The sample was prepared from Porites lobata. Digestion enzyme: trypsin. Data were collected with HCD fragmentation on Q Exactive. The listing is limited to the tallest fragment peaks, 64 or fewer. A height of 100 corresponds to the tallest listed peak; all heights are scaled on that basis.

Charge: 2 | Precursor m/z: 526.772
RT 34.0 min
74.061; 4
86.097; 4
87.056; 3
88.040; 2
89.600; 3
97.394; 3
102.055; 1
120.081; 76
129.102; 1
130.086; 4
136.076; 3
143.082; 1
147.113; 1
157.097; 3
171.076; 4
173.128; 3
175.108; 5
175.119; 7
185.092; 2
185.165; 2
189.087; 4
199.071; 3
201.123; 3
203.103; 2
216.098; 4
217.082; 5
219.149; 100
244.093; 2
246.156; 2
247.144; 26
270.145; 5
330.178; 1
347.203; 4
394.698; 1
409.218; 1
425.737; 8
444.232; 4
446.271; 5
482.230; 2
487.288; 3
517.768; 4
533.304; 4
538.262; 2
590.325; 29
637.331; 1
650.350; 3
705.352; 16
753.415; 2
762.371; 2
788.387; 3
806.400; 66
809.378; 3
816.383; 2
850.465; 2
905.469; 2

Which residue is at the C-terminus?
Residue: arginine (R).

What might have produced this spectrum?
FVTDGSVTAR, 99%

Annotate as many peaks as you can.
175.119 [y_1] | 246.156 [y_2] | 347.203 [y_3] | 446.271 [y_4] | 533.304 [y_5] | 590.325 [y_6] | 705.352 [y_7] | 806.400 [y_8] | 905.469 [y_9] | 247.144 [b_2] | 788.387 [y_8-H2O] | 394.698 [y_8-H2O^2] | 444.232 [y_9-H2O^2] | 330.178 [b_3-H2O] | 219.149 [a_2] | 517.768 [precursor-H2O^2] | 173.128 [internal-VT-CO] | 189.087 [internal-TD-CO] | 199.071 [internal-TD-H2O] | 201.123 [internal-VT] | 217.082 [internal-TD] | 74.061 [imm T] | 88.040 [imm D] | 120.081 [imm F]

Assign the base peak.
m/z 219.149, ion a_2, the first 2 residues (FV), charge 1+, minus CO.

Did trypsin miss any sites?
No missed sites.